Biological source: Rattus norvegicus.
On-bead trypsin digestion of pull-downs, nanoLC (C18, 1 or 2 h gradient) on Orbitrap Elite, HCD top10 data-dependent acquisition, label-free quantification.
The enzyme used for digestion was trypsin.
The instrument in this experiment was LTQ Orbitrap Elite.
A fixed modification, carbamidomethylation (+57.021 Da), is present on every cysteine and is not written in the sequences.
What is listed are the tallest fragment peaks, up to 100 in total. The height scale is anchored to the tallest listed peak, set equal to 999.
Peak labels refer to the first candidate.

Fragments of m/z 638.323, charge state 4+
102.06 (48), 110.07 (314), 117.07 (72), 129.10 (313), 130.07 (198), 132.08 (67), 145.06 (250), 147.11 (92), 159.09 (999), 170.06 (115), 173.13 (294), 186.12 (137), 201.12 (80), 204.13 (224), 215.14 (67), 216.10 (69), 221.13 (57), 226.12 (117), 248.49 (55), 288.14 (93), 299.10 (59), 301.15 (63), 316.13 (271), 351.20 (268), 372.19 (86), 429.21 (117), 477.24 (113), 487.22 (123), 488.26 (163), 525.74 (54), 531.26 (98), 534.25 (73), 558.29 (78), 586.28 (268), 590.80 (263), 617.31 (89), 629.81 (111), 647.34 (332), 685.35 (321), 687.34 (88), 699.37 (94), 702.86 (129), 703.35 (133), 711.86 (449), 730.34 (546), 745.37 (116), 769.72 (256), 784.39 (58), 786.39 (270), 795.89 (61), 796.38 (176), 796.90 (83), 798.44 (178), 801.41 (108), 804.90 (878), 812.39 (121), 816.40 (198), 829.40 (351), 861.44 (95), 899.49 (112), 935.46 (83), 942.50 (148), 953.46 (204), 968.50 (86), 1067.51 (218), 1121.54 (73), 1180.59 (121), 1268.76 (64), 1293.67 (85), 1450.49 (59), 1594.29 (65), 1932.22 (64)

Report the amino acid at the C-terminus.
Residue: lysine (K).

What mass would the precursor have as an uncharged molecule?
Evaluating 4 × (m/z − 1.00728) gives 2549.263 Da.

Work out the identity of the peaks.
y1 = 147.11; y2 = 204.13; y3 = 351.20; y4 = 488.26; y5 = 617.31; y6 = 745.37; y7 = 816.40; y8 = 953.46; y8++ = 477.24; y9 = 1067.51; y9++ = 534.25; y10 = 1180.59; y10++ = 590.80; y11 = 1293.67; y11++ = 647.34; y12++ = 711.86; y13++ = 804.90; y14++ = 861.44; y16++ = 968.50; y20+++ = 769.72; b1 = 145.06; b3 = 301.15; b7 = 730.34; b8 = 829.40; b9 = 942.50; y1-H2O = 129.10; y2-H2O = 186.12; y8-H2O = 935.46; y9-NH3++ = 525.74; y12-H2O++ = 702.86; y12-NH3++ = 703.35; y13-H2O++ = 795.89; y13-NH3++ = 796.38; b2-H2O = 226.12; b8-NH3 = 812.39; a1 = 117.07; a8 = 801.41; internal WE-CO = 288.14; internal WE = 316.13; internal GGKE = 372.19; internal IWE = 429.21; Imm-E = 102.06; Imm-H = 110.07; Imm-W = 159.09

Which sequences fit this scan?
{"[+43.0058]-TVGGKEDVIWELLNHAQEHFGK": 0.85}

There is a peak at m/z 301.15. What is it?
The peak at m/z 301.15 is b3: the first 3 residues (TVG), charge 1+.

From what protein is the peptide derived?
Serotransferrin (TF, Q29443, Bos taurus), residues 278 to 299.

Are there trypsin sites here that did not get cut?
1: after K5.

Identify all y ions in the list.
y1, y2, y3, y4, y5, y6, y7, y8, y9, y10, y11, y12, y13, y14, y16 and y20.